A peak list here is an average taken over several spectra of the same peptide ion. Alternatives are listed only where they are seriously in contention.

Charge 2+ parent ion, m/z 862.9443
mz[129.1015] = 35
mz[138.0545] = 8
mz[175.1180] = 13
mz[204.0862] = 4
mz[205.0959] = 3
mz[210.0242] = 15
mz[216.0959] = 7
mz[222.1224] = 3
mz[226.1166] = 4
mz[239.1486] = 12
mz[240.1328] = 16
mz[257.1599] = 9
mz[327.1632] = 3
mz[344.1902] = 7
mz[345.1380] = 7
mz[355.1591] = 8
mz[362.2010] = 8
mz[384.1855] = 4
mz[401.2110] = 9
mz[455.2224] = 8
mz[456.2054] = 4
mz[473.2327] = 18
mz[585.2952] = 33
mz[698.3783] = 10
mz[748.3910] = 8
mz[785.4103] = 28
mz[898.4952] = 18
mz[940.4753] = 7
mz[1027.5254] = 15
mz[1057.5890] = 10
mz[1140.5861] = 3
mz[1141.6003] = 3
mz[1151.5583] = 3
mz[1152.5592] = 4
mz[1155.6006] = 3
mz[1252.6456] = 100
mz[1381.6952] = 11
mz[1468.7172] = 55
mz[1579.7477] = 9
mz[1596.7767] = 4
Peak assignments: 175.1180 [y1]; 401.2110 [y3]; 585.2952 [y5]; 698.3783 [y6]; 785.4103 [y7]; 898.4952 [y8]; 1155.6006 [y10]; 1252.6456 [y11]; 1381.6952 [y12]; 1468.7172 [y13]; 1596.7767 [y14]; 257.1599 [b2]; 344.1902 [b3]; 473.2327 [b4]; 940.4753 [b8]; 1140.5861 [b10]; 384.1855 [y3-NH3]; 1579.7477 [y14-NH3]; 239.1486 [b2-H2O]; 240.1328 [b2-NH3]; 327.1632 [b3-NH3]; 455.2224 [b4-H2O]; 456.2054 [b4-NH3]; 216.0959 [int QS]; 226.1166 [int PQ]; 345.1380 [int QSE]; 355.1591 [int EPQ]; 1141.6003 [b10 iso1]
Leading candidate: KQSEPQEISLPSPER
Probability: 0.99
PTMs: none
Molecular formula: C73H121N21O27
Monoisotopic mass: 1723.8741 Da
Share of listed intensity explained: 78%
Bond coverage: 11 of 14
From protein: Tenascin (Tnc, Q80YX1)
Location: 1568-1582

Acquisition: The analysed material came from Mus musculus. Acquired with HCD fragmentation.